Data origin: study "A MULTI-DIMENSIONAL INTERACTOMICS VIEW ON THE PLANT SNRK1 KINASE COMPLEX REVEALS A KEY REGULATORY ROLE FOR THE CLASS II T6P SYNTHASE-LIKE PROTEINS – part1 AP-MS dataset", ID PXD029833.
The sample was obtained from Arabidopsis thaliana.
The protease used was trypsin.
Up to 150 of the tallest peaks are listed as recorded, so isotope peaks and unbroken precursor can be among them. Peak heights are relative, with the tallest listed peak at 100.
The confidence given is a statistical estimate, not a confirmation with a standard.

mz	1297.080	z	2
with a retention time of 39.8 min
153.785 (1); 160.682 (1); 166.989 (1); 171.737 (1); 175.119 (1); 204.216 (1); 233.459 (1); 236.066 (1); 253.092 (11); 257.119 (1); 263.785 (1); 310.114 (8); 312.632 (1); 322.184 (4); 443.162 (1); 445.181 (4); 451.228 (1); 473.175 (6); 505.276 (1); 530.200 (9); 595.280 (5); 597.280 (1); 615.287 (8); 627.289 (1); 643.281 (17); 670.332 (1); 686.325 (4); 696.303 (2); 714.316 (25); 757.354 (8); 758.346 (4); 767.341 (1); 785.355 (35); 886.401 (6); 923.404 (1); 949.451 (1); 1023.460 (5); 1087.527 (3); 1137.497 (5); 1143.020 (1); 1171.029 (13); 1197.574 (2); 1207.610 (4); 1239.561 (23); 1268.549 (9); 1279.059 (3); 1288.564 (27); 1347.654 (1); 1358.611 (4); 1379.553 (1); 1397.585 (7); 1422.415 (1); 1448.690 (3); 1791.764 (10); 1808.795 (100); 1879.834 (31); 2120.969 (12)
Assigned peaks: 175.119 (y1+), 253.092 (b2+), 310.114 (b3+), 322.184 (y2+), 445.181 (a4+), 451.228 (y3+), 473.175 (b4+), 530.200 (b5+), 595.280 (y5+), 615.287 (a6+), 643.281 (b6+), 686.325 (a7+), 696.303 (b7-H2O+), 714.316 (b7+), 758.346 (y6+), 767.341 (b8-H2O+), 785.355 (b8+), 886.401 (y7+), 1023.460 (y8+), 1137.497 (y9+), 1171.029 (y21++), 1239.561 (y22++), 1268.549 (y10+), 1288.564 (parent-NH3++), 1397.585 (y11+), 1791.764 (y15-NH3+), 1808.795 (y15+), 1879.834 (y16+), 2120.969 (y19+)
Assignment: DHGYGLAAPSNIEMNHQYGSEFR
Estimated probability: 99%
Bond coverage: 18 of 22